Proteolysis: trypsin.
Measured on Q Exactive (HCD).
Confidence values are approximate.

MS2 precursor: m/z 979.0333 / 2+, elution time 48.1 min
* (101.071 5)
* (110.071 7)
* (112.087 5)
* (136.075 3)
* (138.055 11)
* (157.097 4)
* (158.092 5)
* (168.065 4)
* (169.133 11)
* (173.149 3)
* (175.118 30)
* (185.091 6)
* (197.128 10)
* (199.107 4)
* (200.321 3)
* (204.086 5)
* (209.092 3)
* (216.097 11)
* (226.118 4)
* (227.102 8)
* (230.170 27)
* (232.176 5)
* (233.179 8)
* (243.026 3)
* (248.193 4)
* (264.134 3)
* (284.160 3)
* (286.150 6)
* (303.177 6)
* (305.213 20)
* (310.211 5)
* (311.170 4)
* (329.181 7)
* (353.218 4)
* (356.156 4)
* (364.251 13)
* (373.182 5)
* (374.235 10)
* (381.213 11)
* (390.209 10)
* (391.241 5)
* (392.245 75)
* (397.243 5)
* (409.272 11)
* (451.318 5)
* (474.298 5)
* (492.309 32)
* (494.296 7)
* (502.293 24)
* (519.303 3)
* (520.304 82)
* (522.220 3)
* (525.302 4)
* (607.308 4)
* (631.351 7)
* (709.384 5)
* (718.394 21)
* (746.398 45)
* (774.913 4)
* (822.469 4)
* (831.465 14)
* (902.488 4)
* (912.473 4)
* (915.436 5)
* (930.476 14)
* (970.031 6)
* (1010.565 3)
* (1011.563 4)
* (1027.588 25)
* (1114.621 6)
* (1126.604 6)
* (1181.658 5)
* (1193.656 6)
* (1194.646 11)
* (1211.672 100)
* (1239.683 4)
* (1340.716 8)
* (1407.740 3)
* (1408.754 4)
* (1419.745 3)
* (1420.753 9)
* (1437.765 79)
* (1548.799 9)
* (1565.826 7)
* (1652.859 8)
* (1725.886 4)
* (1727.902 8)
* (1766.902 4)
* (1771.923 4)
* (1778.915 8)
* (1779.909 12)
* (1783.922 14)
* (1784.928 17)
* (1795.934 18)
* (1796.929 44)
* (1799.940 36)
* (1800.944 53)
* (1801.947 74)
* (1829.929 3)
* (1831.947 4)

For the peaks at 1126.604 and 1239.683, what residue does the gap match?
The residue mass of leucine or isoleucine (L/I) is 113.084, which matches the gap of 113.079.

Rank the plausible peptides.
[TMTpro]-SQPEPSPVLSQLSQR, 99%

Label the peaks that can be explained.
* 101.071 = imm(Q)
* 112.087 = imm(R-NH3)
* 157.097 = internal PS-CO
* 158.092 = y1-NH3
* 169.133 = internal PV-CO
* 175.118 = y1
* 185.091 = internal PS
* 197.128 = internal PV
* 199.107 = internal PE-CO
* 209.092 = internal PE-H2O
* 216.097 = internal SQ
* 226.118 = internal QP
* 227.102 = internal PE
* 284.160 = internal SPV
* 286.150 = y2-NH3
* 303.177 = y2
* 305.213 = whole tag
* 310.211 = internal PVL
* 311.170 = internal LSQ-H2O
* 329.181 = internal LSQ
* 364.251 = a1
* 373.182 = y3-NH3
* 381.213 = internal PSPV
* 390.209 = y3
* 392.245 = b1
* 397.243 = internal SPVL
* 492.309 = a2
* 494.296 = internal PSPVL
* 502.293 = b2-H2O
* 520.304 = b2
* 525.302 = internal PVLSQ
* 607.308 = internal PEPSPV
* 631.351 = y5
* 746.398 = b4
* 831.465 = y7
* 902.488 = a6
* 912.473 = b6-H2O
* 930.476 = b6
* 970.031 = p-H2O(2+)
* 1010.565 = y9-NH3
* 1011.563 = y9-NH3 iso1
* 1027.588 = y9
* 1114.621 = y10
* 1126.604 = b8
* 1193.656 = y11-H2O
* 1194.646 = y11-NH3
* 1211.672 = y11
* 1239.683 = b9
* 1340.716 = y12
* 1419.745 = y13-H2O
* 1437.765 = y13
* 1548.799 = y14-NH3
* 1565.826 = y14

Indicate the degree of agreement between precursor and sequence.
Theoretical m/z 979.0373; mass error -4.1 ppm.